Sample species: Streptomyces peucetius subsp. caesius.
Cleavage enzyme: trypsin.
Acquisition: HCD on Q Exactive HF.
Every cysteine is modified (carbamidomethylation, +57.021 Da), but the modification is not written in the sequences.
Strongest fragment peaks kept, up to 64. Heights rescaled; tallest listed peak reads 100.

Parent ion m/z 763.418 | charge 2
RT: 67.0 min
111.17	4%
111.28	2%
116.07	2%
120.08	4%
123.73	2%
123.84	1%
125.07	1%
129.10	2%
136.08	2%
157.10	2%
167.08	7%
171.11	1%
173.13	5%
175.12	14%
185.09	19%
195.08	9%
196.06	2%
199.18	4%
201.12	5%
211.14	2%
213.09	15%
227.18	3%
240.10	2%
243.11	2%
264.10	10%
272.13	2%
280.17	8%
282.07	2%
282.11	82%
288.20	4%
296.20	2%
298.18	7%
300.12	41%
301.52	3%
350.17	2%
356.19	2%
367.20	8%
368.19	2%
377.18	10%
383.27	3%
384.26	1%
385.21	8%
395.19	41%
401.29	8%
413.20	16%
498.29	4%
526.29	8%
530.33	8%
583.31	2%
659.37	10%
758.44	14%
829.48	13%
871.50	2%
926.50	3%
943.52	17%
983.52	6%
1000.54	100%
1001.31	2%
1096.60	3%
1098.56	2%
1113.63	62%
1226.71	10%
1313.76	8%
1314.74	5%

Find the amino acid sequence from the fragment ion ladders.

The uncharged mass of the precursor at m/z 763.418 (2+) is 1524.821 Da.

y series (read from the C-terminus; start 19.018, water plus a proton):
y1 175.12: +156.10 = R
y2 288.20: +113.08 = L/I
y3 401.29: +113.09 = L/I
y4 530.33: +129.04 = E
y5 659.37: +129.04 = E
y6 758.44: +99.07 = V
y7 829.48: +71.04 = A
y8 943.52: +114.04 = N
y9 1000.54: +57.02 = G
y10 1113.63: +113.09 = L/I
y11 1226.71: +113.08 = L/I
From the last y ion up to MH+: 299.12 = residues left unassigned

Start at 1.007 (a proton) and follow the b series from the N-terminus:
b2 213.09: +212.08 = a gap that fits D + P (order open)
b3 300.12: +87.03 = S
b4 413.20: +113.08 = L/I
b5 526.29: +113.09 = L/I
b6 583.31: +57.02 = G

Result: [212.08 Da]SLLGNAVEELLR, incomplete where a mass is shown. Mass does not tell L from I, so L stands for either.

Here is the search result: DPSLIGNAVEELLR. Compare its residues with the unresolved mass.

DP accounts for the 212.08 gap (calc. 212.080).
Whole peptide: calculated 1524.815 Da, measured 1524.821.

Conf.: 0.99
Fragment assignments: internal IG at 171.11 | internal SL-CO at 173.13 | y(1) at 175.12 | a(2) at 185.09 | b(2)-H2O at 195.08 | internal LI-CO at 199.18 | internal SL at 201.12 | b(2) at 213.09 | internal LI at 227.18 | internal GNA at 243.11 | a(3) at 272.13 | internal PSL-H2O at 280.17 | b(3)-H2O at 282.11 | y(2) at 288.20 | internal PSL at 298.18 | b(3) at 300.12 | internal IGNA at 356.19 | y(3)-NH3 at 384.26 | a(4) at 385.21 | b(4)-H2O at 395.19 | y(3) at 401.29 | b(4) at 413.20 | a(5) at 498.29 | b(5) at 526.29 | y(4) at 530.33 | b(6) at 583.31 | y(5) at 659.37 | y(6) at 758.44 | y(7) at 829.48 | y(8)-NH3 at 926.50 | y(8) at 943.52 | y(9)-NH3 at 983.52 | y(9) at 1000.54 | y(10)-NH3 at 1096.60 | y(10) at 1113.63 | y(11) at 1226.71